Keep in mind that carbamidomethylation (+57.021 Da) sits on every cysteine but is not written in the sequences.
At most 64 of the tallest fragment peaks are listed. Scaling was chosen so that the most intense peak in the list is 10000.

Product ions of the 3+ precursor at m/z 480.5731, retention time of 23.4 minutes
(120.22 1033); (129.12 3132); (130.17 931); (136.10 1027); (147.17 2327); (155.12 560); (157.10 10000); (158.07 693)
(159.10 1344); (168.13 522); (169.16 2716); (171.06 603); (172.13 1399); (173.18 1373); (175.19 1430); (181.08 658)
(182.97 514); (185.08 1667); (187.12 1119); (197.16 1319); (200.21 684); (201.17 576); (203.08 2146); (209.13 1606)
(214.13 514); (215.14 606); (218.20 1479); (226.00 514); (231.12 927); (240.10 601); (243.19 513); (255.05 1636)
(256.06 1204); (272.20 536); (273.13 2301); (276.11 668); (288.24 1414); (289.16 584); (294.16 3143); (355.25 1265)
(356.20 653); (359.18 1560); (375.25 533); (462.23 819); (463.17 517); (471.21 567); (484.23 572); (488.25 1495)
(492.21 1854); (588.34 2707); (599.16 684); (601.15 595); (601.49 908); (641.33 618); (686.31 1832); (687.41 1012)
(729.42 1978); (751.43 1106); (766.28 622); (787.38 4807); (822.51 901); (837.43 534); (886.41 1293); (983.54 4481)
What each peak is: y(1) (147.17), y(2) (218.20), y(3) (355.25), y(4) (484.23), y(5) (599.16), y(6) (686.31), y(7) (787.38), y(8) (886.41), y(9) (983.54), y(9)++ (492.21), b(2) (185.08), y(1)-H2O (129.12), y(2)-H2O (200.21), a(2) (157.10), y(6) 13C (687.41)
Candidates:
1. AINGTPVTSDEHAK, confident
Mods: none
Calculated monoisotopic mass: 1438.7052 Da
Precursor mass error: -5.4 ppm
Share of listed intensity explained: 41%
Bonds covered: 10 of 13
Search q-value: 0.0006
Precursor neutral mass: 1438.697 Da

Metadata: The sample comes from Prymnesium parvum. Recorded for this sample: strain: 12B1; material: lyophilized cell pellet; extract: tryptic peptides (urea/SDS lysate). The enzyme used for digestion was trypsin. Note that the data were acquired on Orbitrap Fusion with HCD fragmentation. The fragment scans are low resolution (about ±0.5 m/z).